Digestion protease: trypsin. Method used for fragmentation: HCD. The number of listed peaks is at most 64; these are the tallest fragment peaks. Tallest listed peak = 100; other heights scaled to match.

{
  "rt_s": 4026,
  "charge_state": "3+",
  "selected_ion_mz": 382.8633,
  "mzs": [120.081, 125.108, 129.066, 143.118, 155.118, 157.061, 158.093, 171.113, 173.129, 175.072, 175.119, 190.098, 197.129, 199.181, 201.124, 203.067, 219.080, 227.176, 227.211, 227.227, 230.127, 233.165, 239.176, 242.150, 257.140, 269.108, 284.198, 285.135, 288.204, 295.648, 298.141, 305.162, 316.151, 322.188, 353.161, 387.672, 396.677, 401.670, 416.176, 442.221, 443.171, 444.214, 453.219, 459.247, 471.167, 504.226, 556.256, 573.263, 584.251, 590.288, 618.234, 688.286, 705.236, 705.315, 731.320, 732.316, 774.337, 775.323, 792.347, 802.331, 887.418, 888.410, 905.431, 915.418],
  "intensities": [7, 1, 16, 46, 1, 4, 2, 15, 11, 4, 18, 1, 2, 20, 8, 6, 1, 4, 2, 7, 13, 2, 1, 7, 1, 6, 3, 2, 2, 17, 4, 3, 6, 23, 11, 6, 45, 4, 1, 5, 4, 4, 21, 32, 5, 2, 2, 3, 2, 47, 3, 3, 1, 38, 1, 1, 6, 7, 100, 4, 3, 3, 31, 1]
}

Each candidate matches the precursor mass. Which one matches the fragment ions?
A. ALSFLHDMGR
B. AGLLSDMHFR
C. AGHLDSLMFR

B fits best. In terms of matched b and y ions, the counts are 1 for A, 14 for B and 4 for C.

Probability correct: 99%
Peak annotations: 120.081 -> imm F, 129.066 -> b2, 143.118 -> int(GL-CO), 158.093 -> y1-NH3, 171.113 -> int(GL), 173.129 -> int(LS-CO), 175.072 -> int(SD-CO), 175.119 -> y1, 199.181 -> int(LL-CO), 201.124 -> int(LS), 203.067 -> int(SD), 227.176 -> int(LL), 230.127 -> y3++, 242.150 -> b3, 257.140 -> int(HF-CO), 269.108 -> int(MH), 284.198 -> int(GLL), 285.135 -> int(HF), 295.648 -> y4++, 298.141 -> int(LSD-H2O), 305.162 -> y2-NH3, 316.151 -> int(LSD), 322.188 -> y2, 353.161 -> y5++, 387.672 -> y6-H2O++, 396.677 -> y6++, 416.176 -> int(MHF), 442.221 -> y3-NH3, 444.214 -> y7-H2O++, 453.219 -> y7++, 459.247 -> y3, 471.167 -> int(SDMH), 573.263 -> y4-NH3, 590.288 -> y4, 688.286 -> y5-NH3, 705.315 -> y5, 774.337 -> y6-H2O, 775.323 -> y6-NH3, 792.347 -> y6, 887.418 -> y7-H2O, 888.410 -> y7-NH3, 905.431 -> y7